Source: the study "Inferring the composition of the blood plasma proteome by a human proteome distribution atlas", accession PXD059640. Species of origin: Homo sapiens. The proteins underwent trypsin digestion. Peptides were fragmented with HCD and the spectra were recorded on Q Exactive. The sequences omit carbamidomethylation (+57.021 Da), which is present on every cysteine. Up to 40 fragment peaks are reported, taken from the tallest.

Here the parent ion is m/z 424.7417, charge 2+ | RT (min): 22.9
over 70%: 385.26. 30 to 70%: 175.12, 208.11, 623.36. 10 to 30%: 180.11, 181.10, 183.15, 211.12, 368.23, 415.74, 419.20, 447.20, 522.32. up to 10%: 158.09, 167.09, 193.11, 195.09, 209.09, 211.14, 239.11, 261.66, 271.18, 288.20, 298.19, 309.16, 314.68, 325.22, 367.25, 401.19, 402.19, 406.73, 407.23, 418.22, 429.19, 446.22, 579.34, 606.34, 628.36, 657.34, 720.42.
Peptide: QPTHPIR
Assignment confidence: very high
Not ruled out: nothing close
Mods: none; Elemental formula: C37H61N13O10; Precursor mass error: +2.8 ppm; Share of listed intensity explained: 80%; Bond coverage: 6 of 6; Precursor neutral mass: 847.469 Da; Stretches of unproven order: none
Peak annotations: 175.12 y1 | 288.20 y2 | 385.26 y3 | 522.32 y4 | 261.66 y4 2+ | 623.36 y5 | 720.42 y6 | 158.09 y1-NH3 | 271.18 y2-NH3 | 367.25 y3-H2O | 368.23 y3-NH3 | 606.34 y5-NH3 | 208.11 b2-H2O | 209.09 b2-NH3 | 309.16 b3-H2O | 446.22 b4-H2O | 447.20 b4-NH3 | 657.34 b6-NH3 | 415.74 p-H2O 2+ | 183.15 int PI-CO | 211.12 int TH-CO | 211.14 int PI | 239.11 int TH